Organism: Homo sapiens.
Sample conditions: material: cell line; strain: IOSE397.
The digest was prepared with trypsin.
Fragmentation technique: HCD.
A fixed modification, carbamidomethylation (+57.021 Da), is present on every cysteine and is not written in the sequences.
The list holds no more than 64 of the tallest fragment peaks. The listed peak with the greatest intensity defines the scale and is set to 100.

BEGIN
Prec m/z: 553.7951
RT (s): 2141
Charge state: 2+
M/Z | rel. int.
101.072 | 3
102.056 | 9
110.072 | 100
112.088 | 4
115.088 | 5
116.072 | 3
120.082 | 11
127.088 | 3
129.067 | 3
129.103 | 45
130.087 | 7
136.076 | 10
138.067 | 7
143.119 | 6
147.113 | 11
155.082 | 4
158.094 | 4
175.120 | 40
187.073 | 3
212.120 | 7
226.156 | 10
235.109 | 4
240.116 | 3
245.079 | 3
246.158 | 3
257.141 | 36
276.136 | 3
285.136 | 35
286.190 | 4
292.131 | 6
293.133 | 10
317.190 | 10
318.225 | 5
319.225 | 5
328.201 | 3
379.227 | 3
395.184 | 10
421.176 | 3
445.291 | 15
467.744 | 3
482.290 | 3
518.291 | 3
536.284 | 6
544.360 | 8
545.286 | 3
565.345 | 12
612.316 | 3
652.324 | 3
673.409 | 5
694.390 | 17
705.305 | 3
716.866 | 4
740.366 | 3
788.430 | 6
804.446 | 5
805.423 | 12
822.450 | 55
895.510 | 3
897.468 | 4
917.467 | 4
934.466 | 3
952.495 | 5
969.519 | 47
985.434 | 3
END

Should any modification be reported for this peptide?
No.

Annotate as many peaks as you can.
101.072 [Q immonium], 102.056 [E immonium], 110.072 [H immonium], 112.088 [R-NH3 immonium], 120.082 [F immonium], 136.076 [Y immonium], 158.094 [y1-NH3], 175.120 [y1], 257.141 [a2], 276.136 [internal FQ], 285.136 [b2], 286.190 [y2-NH3], 395.184 [b3-H2O], 421.176 [internal QEY], 545.286 [prec-NH3++], 565.345 [y4], 694.390 [y5], 705.305 [b5], 804.446 [y6-H2O], 805.423 [y6-NH3], 822.450 [y6], 952.495 [y7-NH3], 969.519 [y7]

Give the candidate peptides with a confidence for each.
{"HFQEYVKR": "99%"}

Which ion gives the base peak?
It is H immonium at m/z 110.072: the immonium ion of histidine.